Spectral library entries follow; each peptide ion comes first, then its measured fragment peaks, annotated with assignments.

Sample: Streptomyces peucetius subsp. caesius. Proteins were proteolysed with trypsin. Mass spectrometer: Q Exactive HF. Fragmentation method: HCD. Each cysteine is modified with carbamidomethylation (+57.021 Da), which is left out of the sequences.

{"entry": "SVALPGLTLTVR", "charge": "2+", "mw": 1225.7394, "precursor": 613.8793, "mz_values": [86.097,95.166,110.072,120.081,129.102,136.076,141.102,155.081,157.134,159.113,166.087,169.133,175.119,183.149,185.128,187.108,199.108,199.181,201.123,213.124,224.429,227.103,227.175,240.135,258.145,268.167,343.235,356.147,428.767,589.364,601.316,714.394,759.472,771.448,839.498,856.526,859.413,969.609,1007.551,1040.648], "intensity_values": [35,4,3,16,8,5,7,7,7,40,5,3,13,3,3,61,3,4,4,6,5,5,3,3,69,3,3,3,11,6,6,3,10,3,4,100,3,4,3,10], "label": ["imm. L/I","","","","","","","int. PG","int. AL-CO","a2","","","y1","","int. AL","b2","","","int. TV","","","","","b3-H2O","b3","int. LPG","","","y8^2+","y5","","","y7","","y8-NH3","y8","","y9","","y10"]}
How sure: 99%

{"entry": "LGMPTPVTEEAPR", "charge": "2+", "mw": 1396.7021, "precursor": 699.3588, "mz_values": [99.826,104.053,110.072,115.087,129.103,130.051,143.082,147.077,169.098,169.133,171.113,175.119,181.097,197.128,199.108,214.119,224.860,243.110,257.132,272.172,299.207,327.204,330.148,343.209,440.730,444.280,449.735,472.252,500.260,548.785,601.294,636.354,702.341,801.407,843.460,898.463,958.486,999.510,1078.556,1096.563], "intensity_values": [4,40,4,5,9,6,10,5,8,14,38,10,14,11,28,24,9,5,6,7,4,6,6,8,5,8,44,7,7,5,8,7,41,11,5,100,14,12,5,52], "label": ["","imm. M","","","","","","","int. AP","int. PV-CO","b2","y1","int. PT-H2O","int. PV","int. PT","","","","","y2","","","int. MPT","y3","y8-H2O^2+","","y8^2+","y4","","y10^2+","y5","","y6","y7","","y8","","y9","y10-H2O","y10"]}
How sure: 99%

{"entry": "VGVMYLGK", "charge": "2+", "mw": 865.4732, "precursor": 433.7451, "mz_values": [70.066,72.081,84.081,86.097,104.053,120.081,127.087,129.102,130.087,136.076,143.118,147.113,157.097,175.120,186.124,200.140,204.135,211.144,231.116,256.166,267.117,286.122,288.139,292.200,294.173,295.111,301.504,317.218,340.727,342.697,394.178,451.202,480.283,486.339,583.394,587.330,611.322,680.448,737.463,767.410], "intensity_values": [33,100,7,16,15,4,6,15,3,4,3,5,12,7,3,3,15,3,3,4,4,3,7,12,5,5,3,11,23,8,3,4,9,4,24,5,7,3,5,6], "label": ["","imm. V","imm. K-NH3","imm. L/I","imm. M","","","a2","y1-NH3","imm. Y","","y1","b2","","y2-H2O","","y2","","int. VM","b3","int. MY-CO","","int. GVM","","","int. MY","","y3","","","int. VMY","int. GVMY","y4","","","","y5","","","y7"]}
How sure: 99%

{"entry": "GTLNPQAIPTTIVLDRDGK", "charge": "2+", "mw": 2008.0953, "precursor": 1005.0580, "mz_values": [224.944,226.119,228.134,254.151,260.197,297.156,340.162,341.182,368.194,382.245,386.203,394.170,410.241,411.194,475.264,483.256,507.260,524.284,563.288,594.288,664.346,665.327,682.354,703.376,777.423,778.415,789.453,795.440,802.438,812.456,989.528,1011.550,1086.582,1117.621,1196.668,1214.675,1327.761,1398.795,1526.865,1623.911], "intensity_values": [2,16,7,9,2,30,3,3,2,8,4,3,14,4,9,2,3,3,2,5,3,5,6,4,3,4,3,8,4,10,4,3,8,2,7,100,16,13,4,19], "label": ["","int. PQ","int. LN","b3-H2O","","int. PQA","int. NPQ","","b4-H2O","","b4","","int. PQAI","","y4","b5","","","","b6-NH3","b7-H2O","b7-NH3","b7","y6","b8-H2O","b8-NH3","","b8","y7","y15^2+","","","","y10","y11-H2O","y11","y12","y13","y14","y15"]}
How sure: 99%